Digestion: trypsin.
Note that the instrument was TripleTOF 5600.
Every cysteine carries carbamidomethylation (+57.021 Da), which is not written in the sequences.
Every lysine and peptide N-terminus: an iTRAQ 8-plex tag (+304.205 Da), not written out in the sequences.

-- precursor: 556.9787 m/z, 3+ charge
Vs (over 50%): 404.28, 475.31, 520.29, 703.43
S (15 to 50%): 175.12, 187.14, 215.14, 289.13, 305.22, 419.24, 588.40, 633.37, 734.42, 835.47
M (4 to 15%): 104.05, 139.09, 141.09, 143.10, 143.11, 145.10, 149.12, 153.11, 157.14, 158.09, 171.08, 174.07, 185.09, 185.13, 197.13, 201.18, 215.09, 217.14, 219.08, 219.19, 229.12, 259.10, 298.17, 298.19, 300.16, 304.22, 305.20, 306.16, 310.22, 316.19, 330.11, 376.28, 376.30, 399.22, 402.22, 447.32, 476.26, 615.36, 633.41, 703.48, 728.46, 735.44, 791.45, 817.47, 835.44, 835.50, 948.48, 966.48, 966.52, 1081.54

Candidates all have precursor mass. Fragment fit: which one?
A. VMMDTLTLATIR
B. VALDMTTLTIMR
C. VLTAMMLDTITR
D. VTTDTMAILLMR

Choose B, VALDMTTLTIMR.

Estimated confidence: 0.99
Ion assignments: imm M = 104.05, int(AL-CO) = 157.14, y_1-NH3 = 158.09, y_1 = 175.12, int(AL) = 185.13, int(TL-CO) = 187.14, int(TL) = 215.14, int(LD) = 229.12, y_2-NH3 = 289.13, int(ALD) = 300.16, y_2 = 306.16, int(TTL) = 316.19, a_1 = 376.28, y_3-NH3 = 402.22, b_1 = 404.28, y_3 = 419.24, a_2 = 447.32, b_2 = 475.31, y_4 = 520.29, b_3 = 588.40, y_5-H2O = 615.36, y_5 = 633.37, b_4 = 703.43, y_6 = 734.42, y_7-H2O = 817.47, y_7 = 835.47, y_8 = 966.52, y_9 = 1081.54